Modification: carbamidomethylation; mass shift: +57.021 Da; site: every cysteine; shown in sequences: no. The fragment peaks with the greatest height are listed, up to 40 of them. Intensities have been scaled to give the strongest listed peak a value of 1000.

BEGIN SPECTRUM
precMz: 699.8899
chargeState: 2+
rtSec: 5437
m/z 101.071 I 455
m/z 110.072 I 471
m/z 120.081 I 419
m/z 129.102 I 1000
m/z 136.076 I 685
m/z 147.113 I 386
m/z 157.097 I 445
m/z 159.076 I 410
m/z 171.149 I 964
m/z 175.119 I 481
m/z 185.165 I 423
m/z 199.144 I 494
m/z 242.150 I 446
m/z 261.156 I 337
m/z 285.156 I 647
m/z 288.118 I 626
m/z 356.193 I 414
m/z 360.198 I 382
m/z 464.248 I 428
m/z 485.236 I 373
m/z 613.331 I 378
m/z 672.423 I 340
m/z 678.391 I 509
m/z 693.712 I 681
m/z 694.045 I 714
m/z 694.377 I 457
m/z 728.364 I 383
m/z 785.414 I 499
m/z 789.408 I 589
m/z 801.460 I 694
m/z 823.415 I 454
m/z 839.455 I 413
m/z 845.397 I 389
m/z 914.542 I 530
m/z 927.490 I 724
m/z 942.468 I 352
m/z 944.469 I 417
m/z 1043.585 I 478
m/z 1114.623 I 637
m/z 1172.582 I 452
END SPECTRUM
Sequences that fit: {"[+43.0058]-LQAEIEALKGQR": 0.90}
Modified residues: carbamylation on the N-terminus | Calculated monoisotopic mass: 1397.7627 Da | Mass error: +1.8 ppm | Explained intensity: 34% | Bond coverage: 7 of 11 | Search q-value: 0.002 | Observed mass: 1397.765 Da | Residues whose order the peaks leave open: E6-K9, G10-Q11
Peak annotations: 129.102 = a(1), 801.460 = y(7), 285.156 = b(2), 1114.623 = y(10), 914.542 = y(8), 175.119 = y(1), 1043.585 = y(9), 101.071 = imm(Q), 157.097 = b(1), 356.193 = b(3), 360.198 = y(3), 613.331 = y(11)-17(2+), 485.236 = b(4)

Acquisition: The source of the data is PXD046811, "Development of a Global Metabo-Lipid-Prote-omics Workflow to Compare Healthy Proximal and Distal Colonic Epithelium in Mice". Species sampled: Mus musculus. Recorded for this sample: genotype: wild type; health: healthy. Proteins were subjected to digestion with trypsin. Run on Q Exactive HF-X, fragmented with HCD.